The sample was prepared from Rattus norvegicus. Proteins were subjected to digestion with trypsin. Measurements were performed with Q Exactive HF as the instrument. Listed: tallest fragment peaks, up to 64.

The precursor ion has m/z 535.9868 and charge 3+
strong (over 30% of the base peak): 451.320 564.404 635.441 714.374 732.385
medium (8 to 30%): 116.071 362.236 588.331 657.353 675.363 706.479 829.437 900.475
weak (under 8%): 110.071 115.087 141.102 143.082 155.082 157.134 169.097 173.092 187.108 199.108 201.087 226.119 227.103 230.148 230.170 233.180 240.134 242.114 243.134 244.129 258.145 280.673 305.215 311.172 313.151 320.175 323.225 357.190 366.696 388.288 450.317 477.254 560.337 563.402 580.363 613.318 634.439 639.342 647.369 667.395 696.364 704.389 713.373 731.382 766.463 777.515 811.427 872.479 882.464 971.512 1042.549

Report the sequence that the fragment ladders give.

Precursor: m/z 535.9868; charge: 3+; neutral mass: 1604.939 Da.

y series, reading in from the C-terminus, initial value water plus a proton (19.018):
y1 451.320: +432.302 = K(+304.21)
y2 564.404: +113.084 = L/I
y3 635.441: +71.037 = A
y4 706.479: +71.038 = A
y5 777.515: +71.036 = A
Intact peptide (MH+) less the final y ion: 828.43 = a gap, not read here

b ladder (N-terminus first), start = proton (1.007):
b1 362.236: +361.229 = G with the terminal +304.21
b3 588.331: +226.095 = a mass that would fit E + P
b4 675.363: +87.032 = S
b5 732.385: +57.022 = G
b6 829.437: +97.052 = P
b7 900.475: +71.038 = A
b8 971.512: +71.037 = A
b9 1042.549: +71.037 = A
The gap from the last b ion to the whole peptide (MH+, less water) is 545.39, which corresponds to a mass that would fit K(+304.21) + L/I

From these steps alone: (tmtpro)-G<gap 226.095>SGPAAALK(tmtpro). Each L may be isoleucine.

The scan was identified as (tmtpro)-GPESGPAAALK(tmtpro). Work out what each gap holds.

- PE: calculated 226.095, observed 226.095
Its calculated mass is 1604.938 Da, and the precursor gives 1604.939.

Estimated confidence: near certain
Peak identities:
115.087  int AA-CO
141.102  int PA-CO
143.082  int AA
155.082  int GP
169.097  int PA
199.108  int PE-CO
226.119  int GPA
227.103  int PE
240.134  int PAA
242.114  int SGP
305.215  cleaved tag
311.172  int PAAA
313.151  int SGPA
362.236  b1
451.320  y1
560.337  a3
564.404  y2
588.331  b3
635.441  y3
647.369  a4
657.353  b4-H2O
675.363  b4
704.389  a5
706.479  y4
714.374  b5-H2O
732.385  b5
777.515  y5
811.427  b6-H2O
829.437  b6
872.479  a7
882.464  b7-H2O
900.475  b7
971.512  b8
1042.549  b9